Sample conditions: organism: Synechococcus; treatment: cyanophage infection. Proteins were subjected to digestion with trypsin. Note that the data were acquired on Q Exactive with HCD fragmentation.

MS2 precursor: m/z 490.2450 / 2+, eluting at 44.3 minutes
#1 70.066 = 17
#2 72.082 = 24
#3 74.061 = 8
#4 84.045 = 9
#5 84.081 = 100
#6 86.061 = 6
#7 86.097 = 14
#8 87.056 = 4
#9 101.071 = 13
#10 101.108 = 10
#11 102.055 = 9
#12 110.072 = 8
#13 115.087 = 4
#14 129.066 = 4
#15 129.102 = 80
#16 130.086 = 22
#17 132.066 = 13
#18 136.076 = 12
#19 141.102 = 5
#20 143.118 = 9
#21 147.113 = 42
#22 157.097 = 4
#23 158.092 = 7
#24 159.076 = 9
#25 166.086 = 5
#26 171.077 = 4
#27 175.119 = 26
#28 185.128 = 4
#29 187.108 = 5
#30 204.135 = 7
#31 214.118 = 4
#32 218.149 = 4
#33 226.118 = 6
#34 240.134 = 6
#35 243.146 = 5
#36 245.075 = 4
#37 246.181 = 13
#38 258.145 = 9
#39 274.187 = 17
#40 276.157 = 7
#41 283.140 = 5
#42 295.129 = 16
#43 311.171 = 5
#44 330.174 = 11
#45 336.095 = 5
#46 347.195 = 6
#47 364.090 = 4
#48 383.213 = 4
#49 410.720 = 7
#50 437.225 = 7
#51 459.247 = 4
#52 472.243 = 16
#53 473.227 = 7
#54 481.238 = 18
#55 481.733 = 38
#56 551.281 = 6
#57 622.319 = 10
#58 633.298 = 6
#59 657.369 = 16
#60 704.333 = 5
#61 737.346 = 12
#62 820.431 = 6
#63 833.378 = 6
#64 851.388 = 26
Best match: KNQDAFEK
Confidence: 0.95
Mods: none
Mass error: -1.6 ppm
Observed mass: 978.475 Da
Residues whose order the peaks leave open: Q3-F6
Ion assignments:
* 84.045 = E-H2O immonium
* 84.081 = K-NH3 immonium
* 87.056 = N immonium
* 101.071 = Q immonium
* 101.108 = a1
* 102.055 = E immonium
* 129.102 = y1-H2O
* 130.086 = y1-NH3
* 147.113 = y1
* 226.118 = b2-NH3
* 243.146 = b2
* 258.145 = y2-H2O
* 276.157 = y2
* 481.238 = precursor-H2O++
* 481.733 = precursor-NH3++
* 704.333 = b6
* 737.346 = y6
* 833.378 = b7
* 851.388 = y7